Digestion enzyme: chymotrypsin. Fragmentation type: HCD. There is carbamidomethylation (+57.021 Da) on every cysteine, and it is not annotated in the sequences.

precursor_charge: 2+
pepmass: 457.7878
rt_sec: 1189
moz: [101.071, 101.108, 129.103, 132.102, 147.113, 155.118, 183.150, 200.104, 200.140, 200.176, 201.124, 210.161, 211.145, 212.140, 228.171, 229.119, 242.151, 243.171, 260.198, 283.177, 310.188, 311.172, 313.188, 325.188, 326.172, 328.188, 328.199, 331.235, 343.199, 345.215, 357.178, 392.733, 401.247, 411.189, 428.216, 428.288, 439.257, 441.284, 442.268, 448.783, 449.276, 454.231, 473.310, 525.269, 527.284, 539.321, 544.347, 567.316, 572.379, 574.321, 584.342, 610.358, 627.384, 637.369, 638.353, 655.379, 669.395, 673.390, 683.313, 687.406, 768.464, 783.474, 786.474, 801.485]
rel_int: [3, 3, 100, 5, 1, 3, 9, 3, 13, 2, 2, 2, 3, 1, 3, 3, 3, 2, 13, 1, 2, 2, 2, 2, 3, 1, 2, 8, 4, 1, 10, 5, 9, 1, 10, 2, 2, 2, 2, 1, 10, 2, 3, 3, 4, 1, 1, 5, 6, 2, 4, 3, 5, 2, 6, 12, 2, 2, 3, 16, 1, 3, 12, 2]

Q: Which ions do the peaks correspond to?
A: 101.071 imm. Q; 101.108 a1; 132.102 y1; 200.176 a2; 210.161 b2-H2O; 211.145 b2-NH3; 228.171 b2; 243.171 y2-NH3; 260.198 y2; 313.188 int LQA; 325.188 b3-H2O; 326.172 b3-NH3; 328.188 int VDL; 328.199 int QAK; 331.235 y3; 343.199 b3; 357.178 int DLQ; 428.216 int DLQA; 439.257 b4-NH3; 441.284 y4-H2O; 442.268 y4-NH3; 448.783 precursor-H2O^2+; 449.276 precursor-NH3^2+; 567.316 b5-NH3; 572.379 y5; 584.342 b5; 627.384 a6; 637.369 b6-H2O; 638.353 b6-NH3; 655.379 b6; 669.395 y6-H2O; 687.406 y6; 768.464 y7-H2O; 783.474 b7; 786.474 y7

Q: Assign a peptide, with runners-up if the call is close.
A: KVDLQAKL, near certain, 99%

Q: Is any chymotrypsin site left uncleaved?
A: Cleavage was missed after L4, for a total of 1.